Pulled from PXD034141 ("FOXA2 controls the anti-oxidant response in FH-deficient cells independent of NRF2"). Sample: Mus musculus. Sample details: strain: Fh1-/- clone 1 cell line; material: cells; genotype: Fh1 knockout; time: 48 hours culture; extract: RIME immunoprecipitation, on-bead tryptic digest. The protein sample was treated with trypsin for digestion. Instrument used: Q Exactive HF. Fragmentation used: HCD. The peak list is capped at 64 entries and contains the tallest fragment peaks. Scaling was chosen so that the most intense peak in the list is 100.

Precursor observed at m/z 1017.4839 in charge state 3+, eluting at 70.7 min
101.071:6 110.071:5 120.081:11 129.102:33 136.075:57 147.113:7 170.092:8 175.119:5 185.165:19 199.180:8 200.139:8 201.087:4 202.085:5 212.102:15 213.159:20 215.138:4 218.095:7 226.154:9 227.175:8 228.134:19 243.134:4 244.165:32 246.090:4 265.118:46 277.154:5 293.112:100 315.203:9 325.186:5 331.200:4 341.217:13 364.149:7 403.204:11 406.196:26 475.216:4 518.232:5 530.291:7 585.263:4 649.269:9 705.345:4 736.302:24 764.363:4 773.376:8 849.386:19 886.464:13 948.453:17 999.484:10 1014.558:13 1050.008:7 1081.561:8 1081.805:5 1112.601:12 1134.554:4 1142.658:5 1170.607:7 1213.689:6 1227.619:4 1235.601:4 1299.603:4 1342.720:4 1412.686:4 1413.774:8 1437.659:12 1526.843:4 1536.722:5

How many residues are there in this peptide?
It contains 27 residues.

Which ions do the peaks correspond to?
y1+ +R 175.12; y3+ +NN 403.20; y4+ +D 518.23; y5+ +M 649.27; y6+ +S 736.30; y7+ +L 849.39; y8+ +V 948.45; y10+ +SV 1134.55; y11+ +T 1235.60; y13+ +SD 1437.66; y14+ +V 1536.72; b2+ +VL 213.16; b6+ 705.35; a2+ 185.17; YEA internal 364.15; LYE internal 406.20; imm. Q 101.07; imm. H 110.07; imm. Y 136.08

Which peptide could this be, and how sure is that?
VLYEAELAQMQTHVSDTSVVLSMDNNR [near certain, 99%]

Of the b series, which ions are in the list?
b2 and b6.

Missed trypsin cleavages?
There are none.